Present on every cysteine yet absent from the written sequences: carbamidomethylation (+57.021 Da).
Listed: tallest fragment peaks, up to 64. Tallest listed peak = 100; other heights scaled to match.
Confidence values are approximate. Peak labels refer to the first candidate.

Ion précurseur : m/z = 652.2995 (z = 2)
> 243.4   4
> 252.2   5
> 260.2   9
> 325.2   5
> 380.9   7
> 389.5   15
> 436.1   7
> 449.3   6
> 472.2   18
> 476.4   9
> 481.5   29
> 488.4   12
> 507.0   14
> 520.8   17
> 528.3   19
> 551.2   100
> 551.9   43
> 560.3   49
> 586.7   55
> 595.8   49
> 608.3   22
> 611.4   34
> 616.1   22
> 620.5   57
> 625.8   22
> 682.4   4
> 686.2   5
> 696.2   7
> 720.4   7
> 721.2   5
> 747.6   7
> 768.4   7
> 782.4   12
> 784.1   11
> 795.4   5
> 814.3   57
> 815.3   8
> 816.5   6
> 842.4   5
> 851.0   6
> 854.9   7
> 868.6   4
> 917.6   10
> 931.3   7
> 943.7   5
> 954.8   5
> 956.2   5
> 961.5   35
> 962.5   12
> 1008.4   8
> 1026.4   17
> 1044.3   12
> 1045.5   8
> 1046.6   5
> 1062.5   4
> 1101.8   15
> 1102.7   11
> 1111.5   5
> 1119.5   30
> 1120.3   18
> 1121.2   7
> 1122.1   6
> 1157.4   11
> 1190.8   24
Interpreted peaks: y6 at 814.3, y9++ at 560.3, y10++ at 595.8, y7 at 961.5, y9 at 1119.5, y7++ at 481.5, b5-H2O or y7-H2O++ at 472.2, y9 isotope at 1120.3, b9-H2O at 1026.4, y3 at 389.5, b7-H2O at 782.4, b9 at 1044.3, y7 isotope at 962.5, b10 at 1157.4, y2 at 260.2, b9 isotope at 1045.5, y6 isotope at 815.3, b4-H2O at 325.2, y8 at 1062.5
Candidates, best first:
1. IAGTM[+15.9949]YM[+15.9949]DEIK - confident
Matched intensity: 38%; Source protein: Methyl-accepting chemotaxis protein McpB (mcpB, P39215)

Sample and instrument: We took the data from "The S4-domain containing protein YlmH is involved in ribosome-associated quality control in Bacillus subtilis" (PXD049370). Sample organism: Bacillus subtilis subsp. subtilis str. 168. The sample: strain: 168; material: cells; medium: LB; extract: anti-FLAG affinity pull-down, in-gel tryptic digest. The protease used was trypsin. Tandem mass spectra were obtained on Q Exactive Plus. Fragments were measured at unit resolution, so match them within 0.5 m/z.